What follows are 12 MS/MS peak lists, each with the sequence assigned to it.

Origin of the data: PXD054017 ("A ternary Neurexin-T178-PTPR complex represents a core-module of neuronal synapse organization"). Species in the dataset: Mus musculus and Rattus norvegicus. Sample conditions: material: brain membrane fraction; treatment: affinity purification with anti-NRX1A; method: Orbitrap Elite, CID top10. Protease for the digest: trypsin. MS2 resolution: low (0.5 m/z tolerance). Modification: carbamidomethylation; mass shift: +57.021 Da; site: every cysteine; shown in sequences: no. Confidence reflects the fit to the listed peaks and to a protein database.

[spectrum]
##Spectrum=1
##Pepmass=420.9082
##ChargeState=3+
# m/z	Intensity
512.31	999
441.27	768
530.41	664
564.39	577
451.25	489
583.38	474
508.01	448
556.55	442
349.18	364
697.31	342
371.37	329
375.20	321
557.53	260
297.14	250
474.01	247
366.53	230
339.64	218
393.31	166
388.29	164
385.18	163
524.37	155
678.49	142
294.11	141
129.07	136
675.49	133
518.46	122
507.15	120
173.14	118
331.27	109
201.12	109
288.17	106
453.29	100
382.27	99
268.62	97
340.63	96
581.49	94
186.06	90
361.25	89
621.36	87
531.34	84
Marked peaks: 294.11 -> y2 | 297.14 -> b3 | 339.64 -> b7++ | 349.18 -> y6++ | 375.20 -> b8++ | 441.27 -> y3 | 451.25 -> b5 | 512.31 -> y4 | 518.46 -> y10++ | 564.39 -> b6 | 583.38 -> y5 | 678.49 -> b7 | 697.31 -> y6
Interpretation: KPAPGLNAAFFK (prob. 99%)

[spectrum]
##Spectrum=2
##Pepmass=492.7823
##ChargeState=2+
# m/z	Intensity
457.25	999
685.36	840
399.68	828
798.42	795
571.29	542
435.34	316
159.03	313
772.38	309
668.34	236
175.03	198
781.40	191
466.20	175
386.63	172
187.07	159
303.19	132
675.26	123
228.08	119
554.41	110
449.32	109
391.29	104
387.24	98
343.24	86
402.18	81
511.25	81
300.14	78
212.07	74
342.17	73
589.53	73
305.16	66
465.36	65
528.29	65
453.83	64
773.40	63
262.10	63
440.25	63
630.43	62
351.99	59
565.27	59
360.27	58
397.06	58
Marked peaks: 159.03 -> a2 | 175.03 -> y1 | 187.07 -> b2 | 300.14 -> b3 | 303.19 -> y2 | 342.17 -> y3-H2O | 343.24 -> y6++ or y3-NH3 | 360.27 -> y3 | 399.68 -> y7++ | 440.25 -> y4-NH3 | 449.32 -> y8++ | 457.25 -> y4 | 511.25 -> b5-NH3 | 528.29 -> b5 | 571.29 -> y5 | 668.34 -> y6-NH3 | 685.36 -> y6 | 781.40 -> y7-NH3 | 798.42 -> y7
Interpretation: SVLNNPGKR (prob. 99%)

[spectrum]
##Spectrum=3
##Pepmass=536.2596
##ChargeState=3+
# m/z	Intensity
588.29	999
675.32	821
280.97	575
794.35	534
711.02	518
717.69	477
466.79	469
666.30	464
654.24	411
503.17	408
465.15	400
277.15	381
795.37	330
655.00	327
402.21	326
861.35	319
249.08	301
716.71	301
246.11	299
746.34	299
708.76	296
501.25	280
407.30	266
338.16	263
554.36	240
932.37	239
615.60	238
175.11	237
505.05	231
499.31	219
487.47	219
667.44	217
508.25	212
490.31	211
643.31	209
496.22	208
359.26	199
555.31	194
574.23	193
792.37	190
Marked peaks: 175.11 -> y1 | 338.16 -> y6++ | 359.26 -> b4 | 402.21 -> y3 | 466.79 -> b11++ | 501.25 -> b12-H2O++ | 503.17 -> b6 | 508.25 -> y10-H2O++ | 574.23 -> b7 | 588.29 -> y5 | 643.31 -> b8-H2O | 675.32 -> y6 | 716.71 -> b16++ | 717.69 -> y15++ | 746.34 -> y7 | 861.35 -> b10 | 932.37 -> b11
Interpretation: TASVSGASAEASGEQVR (prob. 99%)

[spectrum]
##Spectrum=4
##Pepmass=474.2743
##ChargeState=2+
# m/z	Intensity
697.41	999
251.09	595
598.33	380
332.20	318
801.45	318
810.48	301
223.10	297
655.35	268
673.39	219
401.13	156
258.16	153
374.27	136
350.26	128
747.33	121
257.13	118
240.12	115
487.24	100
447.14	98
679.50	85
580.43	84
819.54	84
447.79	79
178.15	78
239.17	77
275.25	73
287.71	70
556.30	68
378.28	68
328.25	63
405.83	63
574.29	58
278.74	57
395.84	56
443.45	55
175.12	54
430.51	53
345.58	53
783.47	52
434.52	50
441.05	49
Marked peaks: 223.10 -> a2 | 251.09 -> b2 | 257.13 -> y2-H2O | 258.16 -> y2-NH3 | 275.25 -> y2 | 287.71 -> b5++ | 332.20 -> b3-H2O | 350.26 -> b3 | 374.27 -> y3 | 405.83 -> y7++ | 487.24 -> b4 | 556.30 -> b5-H2O | 574.29 -> b5 | 598.33 -> y5 | 655.35 -> b6-H2O | 673.39 -> b6 | 697.41 -> y6 | 783.47 -> b7-H2O | 801.45 -> b7 | 810.48 -> y7
Interpretation: HLVHSVQK (prob. 99%)

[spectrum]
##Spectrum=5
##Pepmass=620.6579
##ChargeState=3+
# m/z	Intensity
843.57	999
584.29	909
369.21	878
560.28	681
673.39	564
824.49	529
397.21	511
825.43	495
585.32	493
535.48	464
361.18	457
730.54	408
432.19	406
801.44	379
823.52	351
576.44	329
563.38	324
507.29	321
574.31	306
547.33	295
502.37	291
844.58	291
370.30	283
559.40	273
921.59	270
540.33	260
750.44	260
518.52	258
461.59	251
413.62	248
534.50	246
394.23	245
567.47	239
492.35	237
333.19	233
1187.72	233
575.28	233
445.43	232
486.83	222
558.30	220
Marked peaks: 361.18 -> y2 | 394.23 -> y6++ | 432.19 -> y3 | 486.83 -> y7++ | 560.28 -> y4 | 673.39 -> y5 | 750.44 -> b14++ | 801.44 -> b8 | 843.57 -> b15++ | 1187.72 -> b11
Interpretation: GAGCQTLLSWLLQAWR (prob. 99%)

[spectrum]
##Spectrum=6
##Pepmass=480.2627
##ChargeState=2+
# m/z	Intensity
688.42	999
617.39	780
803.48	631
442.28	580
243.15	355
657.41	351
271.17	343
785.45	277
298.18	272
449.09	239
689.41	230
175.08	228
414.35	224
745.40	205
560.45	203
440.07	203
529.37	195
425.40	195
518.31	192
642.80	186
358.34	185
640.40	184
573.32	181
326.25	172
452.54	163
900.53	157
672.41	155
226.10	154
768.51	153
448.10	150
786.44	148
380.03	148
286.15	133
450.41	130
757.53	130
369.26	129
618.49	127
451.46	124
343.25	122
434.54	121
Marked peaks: 175.08 -> y1 | 286.15 -> y2-NH3 | 326.25 -> b2-NH3 | 343.25 -> b2 | 414.35 -> a3 | 442.28 -> b3 | 518.31 -> y4 | 529.37 -> b4 | 617.39 -> y5 | 618.49 -> y5 13C | 640.40 -> b5-NH3 | 657.41 -> b5 | 768.51 -> b6-NH3 | 785.45 -> b6 | 803.48 -> y6
Interpretation: RWVSQQR (prob. 99%)

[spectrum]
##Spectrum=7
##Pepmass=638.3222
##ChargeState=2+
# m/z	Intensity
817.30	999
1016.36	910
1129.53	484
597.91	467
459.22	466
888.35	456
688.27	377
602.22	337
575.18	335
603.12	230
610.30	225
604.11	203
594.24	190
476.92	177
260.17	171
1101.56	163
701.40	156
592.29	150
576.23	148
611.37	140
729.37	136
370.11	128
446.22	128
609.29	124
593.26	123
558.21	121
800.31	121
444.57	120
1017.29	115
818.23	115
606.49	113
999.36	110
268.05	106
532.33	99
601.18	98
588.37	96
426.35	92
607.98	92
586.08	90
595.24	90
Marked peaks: 260.17 -> y2 | 446.22 -> b3 | 459.22 -> y4 | 558.21 -> b4-NH3 | 575.18 -> b4 | 576.23 -> b4 13C | 588.37 -> y5 | 688.27 -> b5 | 701.40 -> y6 | 800.31 -> b6-NH3 | 817.30 -> b6 | 818.23 -> b6 13C | 888.35 -> b7 | 999.36 -> b8-NH3 | 1016.36 -> b8 | 1017.29 -> b8 13C | 1101.56 -> y9-H2O or a9 | 1129.53 -> b9
Interpretation: RCEELEAQLK (prob. 99%)

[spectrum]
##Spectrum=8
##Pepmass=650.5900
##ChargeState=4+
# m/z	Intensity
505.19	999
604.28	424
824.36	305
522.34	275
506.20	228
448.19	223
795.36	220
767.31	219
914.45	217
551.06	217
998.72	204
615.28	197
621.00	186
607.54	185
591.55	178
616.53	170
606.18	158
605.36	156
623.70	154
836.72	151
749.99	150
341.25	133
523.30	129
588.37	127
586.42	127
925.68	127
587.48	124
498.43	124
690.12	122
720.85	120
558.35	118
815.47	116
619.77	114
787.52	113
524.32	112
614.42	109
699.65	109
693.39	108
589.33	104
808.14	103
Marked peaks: 341.25 -> b4 | 448.19 -> y3 | 505.19 -> y4 | 506.20 -> y4 13C | 604.28 -> y5 | 605.36 -> y5 13C | 693.39 -> b13++ | 749.99 -> b14++ | 767.31 -> y6 | 815.47 -> b8 | 824.36 -> y7 | 914.45 -> b9 | 998.72 -> b18++
Interpretation: AGLVFPTEVWTALLNYGYVGCIR (prob. 99%)

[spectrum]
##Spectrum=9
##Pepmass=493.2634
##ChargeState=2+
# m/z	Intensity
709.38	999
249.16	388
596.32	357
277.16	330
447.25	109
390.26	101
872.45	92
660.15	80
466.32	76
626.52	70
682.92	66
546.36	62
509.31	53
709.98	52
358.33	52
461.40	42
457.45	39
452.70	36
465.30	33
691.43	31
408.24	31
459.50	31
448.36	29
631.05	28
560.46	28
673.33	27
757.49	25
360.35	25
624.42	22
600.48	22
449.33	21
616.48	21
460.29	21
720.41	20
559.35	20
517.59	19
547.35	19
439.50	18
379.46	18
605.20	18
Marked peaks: 249.16 -> a2 | 277.16 -> b2 | 390.26 -> b3 | 408.24 -> y4 | 509.31 -> y5 | 560.46 -> b5-H2O | 596.32 -> y6 | 691.43 -> y7-H2O | 709.38 -> y7 | 872.45 -> y8
Interpretation: IYLSTSSSK (prob. 99%)

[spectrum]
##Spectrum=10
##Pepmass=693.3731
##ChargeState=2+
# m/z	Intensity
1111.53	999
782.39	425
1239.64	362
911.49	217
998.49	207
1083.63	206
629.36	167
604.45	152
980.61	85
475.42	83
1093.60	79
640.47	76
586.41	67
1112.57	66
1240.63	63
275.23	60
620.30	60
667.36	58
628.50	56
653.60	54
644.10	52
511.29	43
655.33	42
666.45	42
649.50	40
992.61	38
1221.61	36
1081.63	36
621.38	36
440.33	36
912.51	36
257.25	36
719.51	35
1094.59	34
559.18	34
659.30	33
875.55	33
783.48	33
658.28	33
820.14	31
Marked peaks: 257.25 -> y2-H2O | 275.23 -> y2 | 440.33 -> b4 | 475.42 -> y4 | 511.29 -> b5 | 586.41 -> y5-H2O | 604.45 -> y5 | 649.50 -> b6-H2O | 667.36 -> b6 | 719.51 -> y6 | 782.39 -> b7 | 783.48 -> b7 13C | 875.55 -> y7 | 911.49 -> b8 | 912.51 -> b8 13C | 980.61 -> b9-H2O | 998.49 -> b9 | 1083.63 -> a10 | 1093.60 -> b10-H2O | 1111.53 -> b10 | 1112.57 -> b10 13C | 1221.61 -> b11-H2O | 1239.64 -> b11 | 1240.63 -> b11 13C
Interpretation: [Gln->pyro-Glu]-QTLNARDESIKK (prob. 99%)

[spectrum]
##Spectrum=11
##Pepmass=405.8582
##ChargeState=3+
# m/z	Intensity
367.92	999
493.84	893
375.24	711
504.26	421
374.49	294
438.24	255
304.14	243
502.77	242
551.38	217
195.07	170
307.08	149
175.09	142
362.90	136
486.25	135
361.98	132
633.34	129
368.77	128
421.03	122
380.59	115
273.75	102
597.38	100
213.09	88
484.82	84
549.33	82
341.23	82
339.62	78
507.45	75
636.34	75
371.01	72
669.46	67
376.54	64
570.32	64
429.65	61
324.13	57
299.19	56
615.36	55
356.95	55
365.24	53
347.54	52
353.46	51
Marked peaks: 175.09 -> y1 | 195.07 -> b2-NH3 | 304.14 -> y2 | 324.13 -> b3-NH3 | 341.23 -> b3 | 356.95 -> b6++ | 367.92 -> y9+++ | 375.24 -> y3 | 438.24 -> y7++ or b4-NH3 | 486.25 -> y4-H2O | 493.84 -> y8-H2O++ | 502.77 -> y8++ | 504.26 -> y4 | 551.38 -> y9++ | 615.36 -> y5-H2O | 633.34 -> y5
Interpretation: NPENKEEAER (prob. 99%)

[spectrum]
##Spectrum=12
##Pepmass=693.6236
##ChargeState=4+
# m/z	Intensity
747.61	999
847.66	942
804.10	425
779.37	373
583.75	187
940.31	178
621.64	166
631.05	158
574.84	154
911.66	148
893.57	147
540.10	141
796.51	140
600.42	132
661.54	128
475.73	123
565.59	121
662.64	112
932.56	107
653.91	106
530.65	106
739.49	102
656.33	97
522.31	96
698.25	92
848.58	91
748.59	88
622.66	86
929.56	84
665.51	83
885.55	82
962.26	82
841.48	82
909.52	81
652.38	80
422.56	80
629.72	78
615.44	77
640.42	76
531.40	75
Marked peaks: 475.73 -> b10++ | 522.31 -> b5 | 565.59 -> y15+++ | 600.42 -> y5 | 698.25 -> y19+++ or y12++ | 747.61 -> y13++ | 779.37 -> b8 | 804.10 -> y14++ | 847.66 -> y15++ | 893.57 -> b9 | 911.66 -> y16++ | 932.56 -> b10-H2O | 940.31 -> y17++
Interpretation: VGDHISAVNGQSIVDLSHDNIVQLIK (prob. 90%)